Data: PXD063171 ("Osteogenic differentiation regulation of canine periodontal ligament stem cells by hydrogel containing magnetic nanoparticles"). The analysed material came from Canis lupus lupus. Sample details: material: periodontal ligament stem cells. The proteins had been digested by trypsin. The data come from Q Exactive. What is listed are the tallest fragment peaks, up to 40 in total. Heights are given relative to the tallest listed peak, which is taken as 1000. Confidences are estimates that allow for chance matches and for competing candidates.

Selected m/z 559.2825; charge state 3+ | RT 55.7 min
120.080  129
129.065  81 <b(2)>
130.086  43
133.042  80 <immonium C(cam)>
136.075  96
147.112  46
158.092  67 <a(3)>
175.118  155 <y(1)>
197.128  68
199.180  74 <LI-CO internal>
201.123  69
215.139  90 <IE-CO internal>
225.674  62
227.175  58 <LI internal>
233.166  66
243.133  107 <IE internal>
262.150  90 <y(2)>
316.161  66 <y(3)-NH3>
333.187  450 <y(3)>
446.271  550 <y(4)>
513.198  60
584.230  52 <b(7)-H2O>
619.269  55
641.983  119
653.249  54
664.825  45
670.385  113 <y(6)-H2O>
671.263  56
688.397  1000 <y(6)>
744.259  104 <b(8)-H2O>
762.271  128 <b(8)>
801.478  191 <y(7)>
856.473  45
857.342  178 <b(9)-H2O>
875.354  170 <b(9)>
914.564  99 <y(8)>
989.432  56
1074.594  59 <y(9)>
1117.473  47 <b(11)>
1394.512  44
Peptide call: GAGTDEAC(cam)LIEILASR
Estimated confidence: 99%
Other possibilities: -
Calculated monoisotopic mass: 1674.8247 Da
Precursor mass error: +0.6 ppm
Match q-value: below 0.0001
Order not fixed by the main ion series: G1-A2, G3-A7